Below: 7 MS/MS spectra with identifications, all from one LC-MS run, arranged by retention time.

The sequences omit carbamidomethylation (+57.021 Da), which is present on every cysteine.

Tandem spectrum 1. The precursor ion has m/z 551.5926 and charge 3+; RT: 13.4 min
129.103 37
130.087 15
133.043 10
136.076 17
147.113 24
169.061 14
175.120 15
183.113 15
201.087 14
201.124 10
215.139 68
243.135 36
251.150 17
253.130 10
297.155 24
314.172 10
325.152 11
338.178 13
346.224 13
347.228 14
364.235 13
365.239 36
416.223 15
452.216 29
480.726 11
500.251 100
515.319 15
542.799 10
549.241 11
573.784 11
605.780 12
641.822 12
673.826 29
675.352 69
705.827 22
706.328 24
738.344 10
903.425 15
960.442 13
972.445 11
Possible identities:
- LEAEIANM(ox)KDEM(ox)AR, high, 90%
Neutral mass: 1651.756 Da
Marked peaks:
129.103 37 ?
130.087 15 ?
133.043 10 ?
136.076 17 ?
147.113 24 ?
169.061 14 ?
175.120 15 y1
183.113 15 ?
201.087 14 ?
201.124 10 ?
215.139 68 a2
243.135 36 b2
251.150 17 ?
253.130 10 ?
297.155 24 ?
314.172 10 b3
325.152 11 ?
338.178 13 ?
346.224 13 ?
347.228 14 ?
364.235 13 ?
365.239 36 ?
416.223 15 ?
452.216 29 ?
480.726 11 ?
500.251 100 b9-NH3^2
515.319 15 ?
542.799 10 ?
549.241 11 y9^2
573.784 11 y10-CH4SO^2
605.780 12 y10^2
641.822 12 ?
673.826 29 y12-CH4SO^2
675.352 69 ?
705.827 22 y12^2
706.328 24 y12^2+i
738.344 10 ?
903.425 15 ?
960.442 13 ?
972.445 11 ?

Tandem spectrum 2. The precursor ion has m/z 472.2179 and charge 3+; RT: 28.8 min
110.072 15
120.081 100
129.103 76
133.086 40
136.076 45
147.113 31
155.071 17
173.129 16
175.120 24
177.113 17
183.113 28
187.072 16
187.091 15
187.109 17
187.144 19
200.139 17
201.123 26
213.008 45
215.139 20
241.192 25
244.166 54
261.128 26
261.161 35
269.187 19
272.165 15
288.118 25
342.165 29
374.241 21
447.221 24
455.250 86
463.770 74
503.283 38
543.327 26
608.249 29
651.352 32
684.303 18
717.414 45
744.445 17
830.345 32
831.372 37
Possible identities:
- HYSGYFNVADNK, high, 90%
Neutral mass: 1413.632 Da
Marked peaks:
110.072 15 imm. H
120.081 100 imm. F
129.103 76 y1-H2O
133.086 40 ?
136.076 45 imm. Y
147.113 31 y1
155.071 17 ?
173.129 16 ?
175.120 24 ?
177.113 17 ?
183.113 28 ?
187.072 16 ?
187.091 15 ?
187.109 17 ?
187.144 19 ?
200.139 17 ?
201.123 26 ?
213.008 45 ?
215.139 20 ?
241.192 25 ?
244.166 54 ?
261.128 26 ?
261.161 35 y2
269.187 19 ?
272.165 15 ?
288.118 25 ?
342.165 29 ?
374.241 21 ?
447.221 24 y4
455.250 86 ?
463.770 74 ?
503.283 38 ?
543.327 26 ?
608.249 29 b5
651.352 32 ?
684.303 18 ?
717.414 45 ?
744.445 17 ?
830.345 32 ?
831.372 37 ?

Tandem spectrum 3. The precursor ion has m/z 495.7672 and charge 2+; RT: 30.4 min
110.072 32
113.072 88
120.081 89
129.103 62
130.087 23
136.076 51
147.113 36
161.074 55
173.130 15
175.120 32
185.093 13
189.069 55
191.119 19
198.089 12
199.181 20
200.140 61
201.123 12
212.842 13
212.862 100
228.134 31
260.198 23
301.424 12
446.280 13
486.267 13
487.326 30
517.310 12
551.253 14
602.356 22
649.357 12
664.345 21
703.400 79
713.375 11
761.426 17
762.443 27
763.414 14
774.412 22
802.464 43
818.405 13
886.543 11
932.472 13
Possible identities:
- GMVTDVQLK, very high, 99%
Neutral mass: 989.520 Da
Marked peaks:
110.072 32 ?
113.072 88 ?
120.081 89 ?
129.103 62 y1-H2O
130.087 23 y1-NH3
136.076 51 ?
147.113 36 y1
161.074 55 a2
173.130 15 ?
175.120 32 ?
185.093 13 ?
189.069 55 b2
191.119 19 ?
198.089 12 ?
199.181 20 ?
200.140 61 ?
201.123 12 ?
212.842 13 ?
212.862 100 ?
228.134 31 ?
260.198 23 y2
301.424 12 ?
446.280 13 ?
486.267 13 ?
487.326 30 y4
517.310 12 ?
551.253 14 ?
602.356 22 y5
649.357 12 ?
664.345 21 ?
703.400 79 y6
713.375 11 ?
761.426 17 ?
762.443 27 ?
763.414 14 ?
774.412 22 ?
802.464 43 y7
818.405 13 ?
886.543 11 ?
932.472 13 ?

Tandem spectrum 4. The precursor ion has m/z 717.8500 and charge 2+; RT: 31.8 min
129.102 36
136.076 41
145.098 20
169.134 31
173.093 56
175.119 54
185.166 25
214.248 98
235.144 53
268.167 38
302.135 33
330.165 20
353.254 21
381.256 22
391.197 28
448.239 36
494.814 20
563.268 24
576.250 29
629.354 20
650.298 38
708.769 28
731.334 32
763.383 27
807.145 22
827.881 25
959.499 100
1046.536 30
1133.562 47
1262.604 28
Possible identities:
- TAESSPVLSDCLR, very high, 99%
Neutral mass: 1433.685 Da
Marked peaks:
129.102 36 ?
136.076 41 ?
145.098 20 a2
169.134 31 ?
173.093 56 b2
175.119 54 y1
185.166 25 ?
214.248 98 ?
235.144 53 ?
268.167 38 ?
302.135 33 b3
330.165 20 ?
353.254 21 ?
381.256 22 ?
391.197 28 ?
448.239 36 y3
494.814 20 ?
563.268 24 y4
576.250 29 ?
629.354 20 ?
650.298 38 y5
708.769 28 ?
731.334 32 ?
763.383 27 y6
807.145 22 ?
827.881 25 ?
959.499 100 y8
1046.536 30 y9
1133.562 47 y10
1262.604 28 y11

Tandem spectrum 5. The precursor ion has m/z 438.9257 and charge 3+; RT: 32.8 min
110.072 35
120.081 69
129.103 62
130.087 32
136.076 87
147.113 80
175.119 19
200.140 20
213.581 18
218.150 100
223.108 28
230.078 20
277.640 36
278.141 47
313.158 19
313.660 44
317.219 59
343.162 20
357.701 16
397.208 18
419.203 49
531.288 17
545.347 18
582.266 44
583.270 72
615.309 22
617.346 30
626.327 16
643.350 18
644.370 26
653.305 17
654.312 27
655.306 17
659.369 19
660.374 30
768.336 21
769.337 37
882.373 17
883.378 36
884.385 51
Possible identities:
- LAHHLVLDQLR, high, 90%
Neutral mass: 1313.755 Da
Marked peaks:
110.072 35 imm. H
120.081 69 ?
129.103 62 ?
130.087 32 ?
136.076 87 ?
147.113 80 ?
175.119 19 y1
200.140 20 ?
213.581 18 ?
218.150 100 ?
223.108 28 ?
230.078 20 ?
277.640 36 ?
278.141 47 ?
313.158 19 ?
313.660 44 ?
317.219 59 ?
343.162 20 ?
357.701 16 ?
397.208 18 ?
419.203 49 ?
531.288 17 y4
545.347 18 ?
582.266 44 ?
583.270 72 ?
615.309 22 ?
617.346 30 ?
626.327 16 ?
643.350 18 ?
644.370 26 y5
653.305 17 ?
654.312 27 ?
655.306 17 ?
659.369 19 ?
660.374 30 ?
768.336 21 ?
769.337 37 ?
882.373 17 ?
883.378 36 ?
884.385 51 ?
Probable second peptide in the scan: FRDYADNLVAK [z=3] - 147.11 -> y1, 218.15 -> y2, 317.22 -> y3, 419.20 -> b3, 582.27 -> b4, 653.31 -> b5, 659.37 -> y6, 768.34 -> b6, 882.37 -> b7

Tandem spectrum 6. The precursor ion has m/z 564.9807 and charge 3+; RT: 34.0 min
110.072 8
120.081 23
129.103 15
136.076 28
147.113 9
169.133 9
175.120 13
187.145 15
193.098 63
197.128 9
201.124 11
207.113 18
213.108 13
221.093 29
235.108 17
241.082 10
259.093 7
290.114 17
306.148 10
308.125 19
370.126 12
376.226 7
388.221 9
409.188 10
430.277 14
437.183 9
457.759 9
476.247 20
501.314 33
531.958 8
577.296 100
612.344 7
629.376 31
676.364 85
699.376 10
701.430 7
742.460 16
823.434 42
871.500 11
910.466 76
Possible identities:
- VPVAGQPDDIANQIKK, high, 90%
Neutral mass: 1691.920 Da
Marked peaks:
110.072 8 ?
120.081 23 ?
129.103 15 y1-H2O
136.076 28 ?
147.113 9 y1
169.133 9 a2
175.120 13 ?
187.145 15 ?
193.098 63 ?
197.128 9 b2
201.124 11 ?
207.113 18 ?
213.108 13 ?
221.093 29 ?
235.108 17 ?
241.082 10 ?
259.093 7 ?
290.114 17 ?
306.148 10 ?
308.125 19 ?
370.126 12 ?
376.226 7 ?
388.221 9 ?
409.188 10 ?
430.277 14 ?
437.183 9 ?
457.759 9 ?
476.247 20 ?
501.314 33 ?
531.958 8 y15^3
577.296 100 ?
612.344 7 ?
629.376 31 ?
676.364 85 ?
699.376 10 y13^2
701.430 7 y6
742.460 16 ?
823.434 42 ?
871.500 11 ?
910.466 76 ?
Probable second peptide in the scan: GYSFVTTAER [z=2] - 175.12 -> y1, 221.09 -> b2, 308.13 -> b3, 476.25 -> y4, 577.30 -> y5, 676.36 -> y6, 823.43 -> y7, 910.47 -> y8

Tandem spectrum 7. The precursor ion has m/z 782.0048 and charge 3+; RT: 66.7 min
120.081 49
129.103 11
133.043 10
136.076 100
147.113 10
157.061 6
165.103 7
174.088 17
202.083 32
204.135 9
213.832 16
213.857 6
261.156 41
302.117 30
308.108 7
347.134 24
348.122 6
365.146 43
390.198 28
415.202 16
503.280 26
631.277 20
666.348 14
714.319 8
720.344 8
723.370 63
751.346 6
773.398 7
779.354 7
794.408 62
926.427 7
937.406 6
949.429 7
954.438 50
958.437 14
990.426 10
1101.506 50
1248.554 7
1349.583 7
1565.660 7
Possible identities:
- NSYPGM(ox)ITDTM(ox)FCAGYLEGGK, very high, 98%
Neutral mass: 2342.993 Da
Marked peaks:
120.081 49 imm. F
129.103 11 y1-H2O
133.043 10 imm. C(cam)
136.076 100 imm. Y
147.113 10 y1
157.061 6 ?
165.103 7 ?
174.088 17 a2
202.083 32 b2
204.135 9 y2
213.832 16 ?
213.857 6 ?
261.156 41 y3
302.117 30 PGM(ox) internal
308.108 7 FC internal
347.134 24 b3-H2O
348.122 6 b3-NH3
365.146 43 b3
390.198 28 y4
415.202 16 PGM(ox)I internal
503.280 26 y5
631.277 20 PGM(ox)ITD internal
666.348 14 y6
714.319 8 ?
720.344 8 ?
723.370 63 y7
751.346 6 ?
773.398 7 ?
779.354 7 ?
794.408 62 y8
926.427 7 ?
937.406 6 y9-NH3
949.429 7 ?
954.438 50 y9
958.437 14 y18-CH4SO^2
990.426 10 y18^2
1101.506 50 y10
1248.554 7 y11
1349.583 7 y12
1565.660 7 y14

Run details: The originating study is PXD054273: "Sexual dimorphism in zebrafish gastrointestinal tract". Organism: Danio rerio. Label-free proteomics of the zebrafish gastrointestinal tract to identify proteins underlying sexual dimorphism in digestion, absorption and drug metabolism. Conditions of this sample: material: gastrointestinal tract. Protein cleavage by trypsin. Peptides were fragmented with HCD and the spectra were recorded on Q Exactive HF.